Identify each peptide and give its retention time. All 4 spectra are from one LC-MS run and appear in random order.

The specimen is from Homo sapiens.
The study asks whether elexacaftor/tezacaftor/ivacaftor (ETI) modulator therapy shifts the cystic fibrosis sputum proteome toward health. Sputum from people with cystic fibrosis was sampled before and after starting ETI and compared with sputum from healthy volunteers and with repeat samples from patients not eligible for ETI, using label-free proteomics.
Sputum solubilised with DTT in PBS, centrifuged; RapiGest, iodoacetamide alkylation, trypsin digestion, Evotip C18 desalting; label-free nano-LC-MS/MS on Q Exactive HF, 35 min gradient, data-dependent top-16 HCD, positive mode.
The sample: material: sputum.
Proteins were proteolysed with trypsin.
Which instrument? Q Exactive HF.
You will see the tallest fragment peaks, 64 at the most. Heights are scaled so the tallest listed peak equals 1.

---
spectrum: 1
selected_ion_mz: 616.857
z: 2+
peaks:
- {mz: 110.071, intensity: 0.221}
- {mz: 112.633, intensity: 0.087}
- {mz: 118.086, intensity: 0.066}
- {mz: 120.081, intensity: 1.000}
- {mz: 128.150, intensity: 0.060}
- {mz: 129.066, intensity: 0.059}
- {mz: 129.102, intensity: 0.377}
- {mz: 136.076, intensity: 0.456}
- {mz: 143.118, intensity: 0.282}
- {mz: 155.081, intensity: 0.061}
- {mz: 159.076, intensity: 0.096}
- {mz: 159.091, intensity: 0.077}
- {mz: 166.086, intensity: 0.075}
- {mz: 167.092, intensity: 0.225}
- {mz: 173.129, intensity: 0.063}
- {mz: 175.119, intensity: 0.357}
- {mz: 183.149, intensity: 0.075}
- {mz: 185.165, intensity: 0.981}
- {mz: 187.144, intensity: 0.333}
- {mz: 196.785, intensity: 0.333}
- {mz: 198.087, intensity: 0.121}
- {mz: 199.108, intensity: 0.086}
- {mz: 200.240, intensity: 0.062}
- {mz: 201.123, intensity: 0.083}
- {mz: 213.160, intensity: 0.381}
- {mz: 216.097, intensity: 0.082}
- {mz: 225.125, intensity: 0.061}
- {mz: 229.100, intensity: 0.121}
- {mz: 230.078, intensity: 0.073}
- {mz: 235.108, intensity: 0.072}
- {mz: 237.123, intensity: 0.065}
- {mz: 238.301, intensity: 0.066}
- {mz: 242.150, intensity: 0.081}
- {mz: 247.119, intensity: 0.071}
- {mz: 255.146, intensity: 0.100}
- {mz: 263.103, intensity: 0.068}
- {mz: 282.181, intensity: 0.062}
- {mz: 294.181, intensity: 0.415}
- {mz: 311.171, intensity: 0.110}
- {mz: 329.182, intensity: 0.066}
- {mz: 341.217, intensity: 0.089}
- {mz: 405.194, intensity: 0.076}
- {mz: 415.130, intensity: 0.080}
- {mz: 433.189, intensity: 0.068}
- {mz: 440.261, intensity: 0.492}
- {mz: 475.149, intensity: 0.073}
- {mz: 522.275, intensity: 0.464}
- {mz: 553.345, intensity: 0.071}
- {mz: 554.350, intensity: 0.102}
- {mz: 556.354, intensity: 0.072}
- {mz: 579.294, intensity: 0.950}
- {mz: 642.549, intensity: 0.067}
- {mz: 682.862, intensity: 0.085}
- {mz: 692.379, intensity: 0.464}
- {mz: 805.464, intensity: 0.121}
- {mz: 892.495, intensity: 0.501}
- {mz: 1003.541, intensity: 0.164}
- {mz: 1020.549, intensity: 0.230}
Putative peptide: VLQSLLGPMFK
Confidence: 0.99
Fragment assignments: 120.081 imm. F, 129.102 y1-H2O+, 155.081 internal-GP, 173.129 internal-SL-CO, 185.165 a2+, 198.087 internal-QS-H2O, 201.123 internal-SL, 213.160 b2+, 216.097 internal-QS, 229.100 internal-PM, 242.150 internal-LQ, 294.181 y2+, 311.171 internal-LQS-H2O, 329.182 internal-LQS, 341.217 b3+, 433.189 internal-GPMF, 522.275 y4+, 579.294 y5+, 692.379 y6+, 805.464 y7+, 892.495 y8+, 1020.549 y9+
tR = 29.3 min

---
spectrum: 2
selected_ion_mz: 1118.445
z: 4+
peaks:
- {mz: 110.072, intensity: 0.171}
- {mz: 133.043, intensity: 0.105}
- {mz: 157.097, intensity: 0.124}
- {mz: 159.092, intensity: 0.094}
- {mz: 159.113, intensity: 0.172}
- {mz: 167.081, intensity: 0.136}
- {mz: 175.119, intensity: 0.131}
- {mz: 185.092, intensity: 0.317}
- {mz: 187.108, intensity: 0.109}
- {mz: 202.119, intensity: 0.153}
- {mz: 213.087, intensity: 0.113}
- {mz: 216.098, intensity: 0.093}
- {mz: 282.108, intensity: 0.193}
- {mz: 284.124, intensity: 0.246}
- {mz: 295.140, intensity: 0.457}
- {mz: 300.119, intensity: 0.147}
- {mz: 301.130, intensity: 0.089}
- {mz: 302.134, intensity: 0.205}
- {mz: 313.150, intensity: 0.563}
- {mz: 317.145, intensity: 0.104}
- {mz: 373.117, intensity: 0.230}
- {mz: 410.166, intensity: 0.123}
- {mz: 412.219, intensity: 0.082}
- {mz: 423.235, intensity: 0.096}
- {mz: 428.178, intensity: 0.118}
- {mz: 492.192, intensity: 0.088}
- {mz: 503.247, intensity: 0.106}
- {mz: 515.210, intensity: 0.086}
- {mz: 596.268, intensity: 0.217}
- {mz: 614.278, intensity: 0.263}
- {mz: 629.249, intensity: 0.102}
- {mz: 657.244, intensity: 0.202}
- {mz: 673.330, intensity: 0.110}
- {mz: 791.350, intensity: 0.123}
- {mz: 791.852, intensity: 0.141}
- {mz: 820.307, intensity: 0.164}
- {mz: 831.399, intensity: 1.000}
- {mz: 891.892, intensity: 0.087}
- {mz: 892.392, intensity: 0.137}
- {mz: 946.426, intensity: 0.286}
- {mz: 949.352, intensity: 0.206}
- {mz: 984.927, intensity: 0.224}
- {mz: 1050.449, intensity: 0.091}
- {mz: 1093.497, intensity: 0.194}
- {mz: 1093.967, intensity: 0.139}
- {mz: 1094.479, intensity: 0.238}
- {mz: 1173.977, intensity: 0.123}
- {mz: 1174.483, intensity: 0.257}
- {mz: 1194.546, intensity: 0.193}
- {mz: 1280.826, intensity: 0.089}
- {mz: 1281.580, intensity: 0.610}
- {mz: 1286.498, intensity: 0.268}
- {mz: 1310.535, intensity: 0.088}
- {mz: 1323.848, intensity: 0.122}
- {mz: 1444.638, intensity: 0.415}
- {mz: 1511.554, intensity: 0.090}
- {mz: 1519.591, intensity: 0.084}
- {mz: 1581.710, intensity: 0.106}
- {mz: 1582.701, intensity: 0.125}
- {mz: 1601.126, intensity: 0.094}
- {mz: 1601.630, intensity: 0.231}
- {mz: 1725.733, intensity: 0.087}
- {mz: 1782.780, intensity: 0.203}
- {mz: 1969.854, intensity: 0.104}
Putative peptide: VSDPSQPC(+57.02)DFHYEC(+57.02)EC(+57.02)IC(+57.02)SMWGGSHYSTFDGTSYTFR
Confidence: 0.99
Fragment assignments: 110.072 imm. H, 133.043 imm. C(cam), 157.097 internal-PS-CO, 159.092 imm. W, 159.113 a2+, 167.081 internal-PS-H2O, 175.119 y1+, 185.092 internal-PS, 187.108 b2+, 213.087 internal-DP, 216.098 internal-SQ, 282.108 internal-SDP-H2O, 284.124 b3-H2O+, 295.140 internal-PSQ-H2O, 300.119 internal-SDP, 301.130 internal-HY, 302.134 b3+, 313.150 internal-PSQ, 373.117 internal-PC(+57.02)D, 423.235 y3+, 428.178 internal-DPSQ, 492.192 internal-IC(+57.02)SM, 596.268 b6-H2O+, 614.278 b6+, 657.244 internal-PC(+57.02)DFH, 673.330 y5+, 791.350 y13++, 791.852 y13++ iso1, 820.307 internal-PC(+57.02)DFHY, 831.399 y7+, 891.892 y16++, 892.392 y16++ iso1, 946.426 y8+, 984.927 y17++, 1050.449 y18++, 1093.497 y9+, 1093.967 y19++, 1173.977 y20++, 1174.483 y20++ iso1, 1194.546 y10+, 1281.580 y11+, 1286.498 y31+++, 1310.535 y22++, 1444.638 y12+, 1519.591 y25++, 1581.710 y13+, 1582.701 y13+ iso1, 1601.126 y26++, 1601.630 y26++ iso1, 1725.733 y15+, 1782.780 y16+
tR = 28.0 min

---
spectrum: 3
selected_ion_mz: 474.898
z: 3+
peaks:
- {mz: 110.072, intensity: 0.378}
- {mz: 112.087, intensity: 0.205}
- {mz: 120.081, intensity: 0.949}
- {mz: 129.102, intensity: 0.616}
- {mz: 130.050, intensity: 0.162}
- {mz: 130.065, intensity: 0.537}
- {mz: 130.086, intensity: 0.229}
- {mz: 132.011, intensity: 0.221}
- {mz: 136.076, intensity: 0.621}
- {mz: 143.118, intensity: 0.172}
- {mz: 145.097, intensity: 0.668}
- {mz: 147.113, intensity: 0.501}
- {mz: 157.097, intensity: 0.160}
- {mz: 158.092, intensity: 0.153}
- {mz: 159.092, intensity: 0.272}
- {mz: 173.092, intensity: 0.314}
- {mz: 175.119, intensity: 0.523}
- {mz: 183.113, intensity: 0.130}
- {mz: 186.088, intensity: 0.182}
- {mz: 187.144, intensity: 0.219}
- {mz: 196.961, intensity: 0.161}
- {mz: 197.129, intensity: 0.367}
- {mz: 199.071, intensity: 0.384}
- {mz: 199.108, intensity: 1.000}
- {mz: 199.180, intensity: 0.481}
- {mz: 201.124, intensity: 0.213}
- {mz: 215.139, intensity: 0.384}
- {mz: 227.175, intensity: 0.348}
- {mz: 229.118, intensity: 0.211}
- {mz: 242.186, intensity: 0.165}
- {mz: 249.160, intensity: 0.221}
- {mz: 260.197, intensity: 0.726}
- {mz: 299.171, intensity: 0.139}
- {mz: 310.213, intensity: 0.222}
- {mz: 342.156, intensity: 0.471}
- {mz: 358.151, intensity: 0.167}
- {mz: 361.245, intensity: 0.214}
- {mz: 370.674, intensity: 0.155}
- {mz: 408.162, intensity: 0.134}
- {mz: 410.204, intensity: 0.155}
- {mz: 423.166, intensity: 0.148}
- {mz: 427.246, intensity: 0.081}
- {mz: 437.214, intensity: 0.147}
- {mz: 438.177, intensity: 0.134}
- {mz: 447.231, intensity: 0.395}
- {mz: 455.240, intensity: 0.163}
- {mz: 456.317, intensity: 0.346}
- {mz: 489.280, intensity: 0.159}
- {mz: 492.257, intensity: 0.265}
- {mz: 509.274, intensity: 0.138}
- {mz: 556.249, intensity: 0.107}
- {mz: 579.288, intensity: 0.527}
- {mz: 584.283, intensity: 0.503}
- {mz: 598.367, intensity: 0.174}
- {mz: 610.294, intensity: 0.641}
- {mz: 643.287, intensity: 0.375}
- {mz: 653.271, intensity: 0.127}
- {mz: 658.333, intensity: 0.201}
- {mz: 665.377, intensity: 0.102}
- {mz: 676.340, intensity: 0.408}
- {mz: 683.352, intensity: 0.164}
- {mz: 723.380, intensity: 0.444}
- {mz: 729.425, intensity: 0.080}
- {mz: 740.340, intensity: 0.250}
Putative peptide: FGHLEVPSSM(+15.99)FR
Confidence: 0.99
Fragment assignments: 110.072 imm. H, 112.087 imm. R-NH3, 120.081 imm. F, 158.092 y1-NH3+, 175.119 y1+, 342.156 b3+, 370.674 y6++, 427.246 a4+, 437.214 internal-GHLE, 455.240 b4+, 492.257 y4-CH4SO+, 579.288 y5-CH4SO+, 584.283 b5+, 643.287 y5+, 676.340 y6-CH4SO+, 683.352 b6+, 740.340 y6+
tR = 22.1 min

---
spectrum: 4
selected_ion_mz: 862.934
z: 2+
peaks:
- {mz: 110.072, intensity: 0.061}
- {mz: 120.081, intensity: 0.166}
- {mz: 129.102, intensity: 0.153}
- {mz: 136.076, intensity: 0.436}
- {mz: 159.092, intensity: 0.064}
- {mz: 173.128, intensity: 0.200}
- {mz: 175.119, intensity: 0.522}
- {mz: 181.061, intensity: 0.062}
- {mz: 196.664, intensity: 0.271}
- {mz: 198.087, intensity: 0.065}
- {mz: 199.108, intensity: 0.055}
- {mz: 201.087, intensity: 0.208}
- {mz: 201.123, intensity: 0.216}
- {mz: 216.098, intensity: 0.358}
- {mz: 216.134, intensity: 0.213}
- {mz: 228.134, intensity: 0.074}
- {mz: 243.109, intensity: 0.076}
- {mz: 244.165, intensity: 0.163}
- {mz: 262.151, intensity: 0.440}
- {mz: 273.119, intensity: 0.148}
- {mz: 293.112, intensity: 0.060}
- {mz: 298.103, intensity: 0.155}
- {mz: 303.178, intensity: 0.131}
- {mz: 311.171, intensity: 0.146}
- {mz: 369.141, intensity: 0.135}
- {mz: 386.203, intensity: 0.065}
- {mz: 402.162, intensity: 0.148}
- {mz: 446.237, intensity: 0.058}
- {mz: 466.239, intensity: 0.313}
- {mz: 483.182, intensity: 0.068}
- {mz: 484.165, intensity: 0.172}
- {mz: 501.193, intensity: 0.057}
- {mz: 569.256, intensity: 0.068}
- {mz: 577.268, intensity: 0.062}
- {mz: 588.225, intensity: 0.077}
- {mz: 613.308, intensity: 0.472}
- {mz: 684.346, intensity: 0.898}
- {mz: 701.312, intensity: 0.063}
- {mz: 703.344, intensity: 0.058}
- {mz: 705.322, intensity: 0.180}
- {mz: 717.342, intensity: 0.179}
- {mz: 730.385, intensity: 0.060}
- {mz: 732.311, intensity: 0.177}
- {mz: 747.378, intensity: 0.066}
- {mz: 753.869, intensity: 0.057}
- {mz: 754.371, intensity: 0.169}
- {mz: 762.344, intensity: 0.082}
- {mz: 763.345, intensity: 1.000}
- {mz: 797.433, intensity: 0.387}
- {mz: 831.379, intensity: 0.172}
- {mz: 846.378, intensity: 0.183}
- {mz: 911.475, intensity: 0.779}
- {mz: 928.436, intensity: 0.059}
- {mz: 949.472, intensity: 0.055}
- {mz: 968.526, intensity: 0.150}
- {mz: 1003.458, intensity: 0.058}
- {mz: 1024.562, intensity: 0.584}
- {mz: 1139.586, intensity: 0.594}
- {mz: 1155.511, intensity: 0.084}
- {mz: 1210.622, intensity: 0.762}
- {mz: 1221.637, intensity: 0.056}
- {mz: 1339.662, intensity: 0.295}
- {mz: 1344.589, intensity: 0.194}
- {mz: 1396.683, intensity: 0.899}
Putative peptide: ISQGEADINIAFYQR
Confidence: 0.99
Fragment assignments: 120.081 imm. F, 136.076 imm. Y, 173.128 a2+, 175.119 y1+, 198.087 internal-SQ-H2O, 201.087 internal-EA, 201.123 b2+, 216.098 internal-SQ, 228.134 internal-IN, 273.119 internal-SQG, 303.178 y2+, 311.171 b3-H2O+, 386.203 b4+, 402.162 internal-SQGE, 446.237 internal-NIAF, 466.239 y3+, 569.256 b6-NH3+, 613.308 y4+, 684.346 y5+, 701.312 b7+, 753.869 y13-H2O++, 797.433 y6+, 911.475 y7+, 928.436 b9+, 1024.562 y8+, 1139.586 y9+, 1210.622 y10+, 1339.662 y11+, 1396.683 y12+
tR = 25.8 min